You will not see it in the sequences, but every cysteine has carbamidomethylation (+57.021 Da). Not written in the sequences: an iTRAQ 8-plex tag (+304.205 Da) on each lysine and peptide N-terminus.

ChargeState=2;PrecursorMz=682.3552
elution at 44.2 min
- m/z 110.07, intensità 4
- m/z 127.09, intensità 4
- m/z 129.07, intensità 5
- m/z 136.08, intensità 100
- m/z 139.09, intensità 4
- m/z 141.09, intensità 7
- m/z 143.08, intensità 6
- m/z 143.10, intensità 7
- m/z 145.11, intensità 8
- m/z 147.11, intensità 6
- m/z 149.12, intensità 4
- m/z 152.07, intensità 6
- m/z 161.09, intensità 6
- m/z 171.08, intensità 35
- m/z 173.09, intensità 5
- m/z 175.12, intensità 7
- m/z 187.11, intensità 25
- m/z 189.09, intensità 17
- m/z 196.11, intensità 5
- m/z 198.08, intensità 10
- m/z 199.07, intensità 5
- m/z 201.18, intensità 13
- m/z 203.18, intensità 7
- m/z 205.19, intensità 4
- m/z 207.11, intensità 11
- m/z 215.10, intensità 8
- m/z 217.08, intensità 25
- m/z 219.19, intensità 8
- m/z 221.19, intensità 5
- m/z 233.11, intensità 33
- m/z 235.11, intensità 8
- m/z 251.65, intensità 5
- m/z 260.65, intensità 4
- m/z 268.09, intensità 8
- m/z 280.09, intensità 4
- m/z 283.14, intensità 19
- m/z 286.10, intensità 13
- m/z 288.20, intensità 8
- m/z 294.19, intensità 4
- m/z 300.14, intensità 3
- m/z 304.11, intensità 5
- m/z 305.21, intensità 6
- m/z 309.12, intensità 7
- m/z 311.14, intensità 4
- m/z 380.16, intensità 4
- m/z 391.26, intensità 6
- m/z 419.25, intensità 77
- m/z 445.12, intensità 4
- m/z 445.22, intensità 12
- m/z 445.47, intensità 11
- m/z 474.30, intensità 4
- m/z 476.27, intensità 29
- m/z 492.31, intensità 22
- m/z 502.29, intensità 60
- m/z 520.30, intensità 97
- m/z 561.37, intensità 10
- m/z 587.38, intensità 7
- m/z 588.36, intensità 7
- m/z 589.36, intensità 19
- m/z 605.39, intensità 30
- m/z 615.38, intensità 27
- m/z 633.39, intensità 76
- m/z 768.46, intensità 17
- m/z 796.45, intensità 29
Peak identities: 233.11 (y2); 419.25 (b1); 520.30 (b2); 633.39 (b3); 796.45 (b4); 215.10 (y2-H2O); 502.29 (b2-H2O); 615.38 (b3-H2O); 391.26 (a1); 492.31 (a2); 605.39 (a3); 768.46 (a4); 161.09 (ST-CO internal); 171.08 (ST-H2O internal); 189.09 (ST internal); 199.07 (TD-H2O internal); 207.11 (FS-CO internal); 217.08 (TD internal); 235.11 (FS internal); 283.14 (YF-CO internal); 286.10 (STD-H2O internal); 304.11 (STD internal); 311.14 (YF internal); 136.08 (imm(Y)); 305.21 (tag ion)
Possible identities:
1. NTLYFSTDV (confident, 99%)
Mods: only the fixed ones | Error: -1.1 ppm | Matched intensity: 71% | Cleavages seen: 5 of 8 | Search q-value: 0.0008 | Protein: Active breakpoint cluster region-related protein (Abr, A0A0G2JTR4) | Residues whose order the peaks leave open: F5-T7, D8-V9

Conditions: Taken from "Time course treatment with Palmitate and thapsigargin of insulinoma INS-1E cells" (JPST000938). Species of origin: Rattus rattus. Conditions of this sample: material: INS-1E insulinoma cells; strain: INS-1E. Protease for the digest: trypsin. The fragmentation method was HCD, and the measurements were made on LTQ Orbitrap Velos.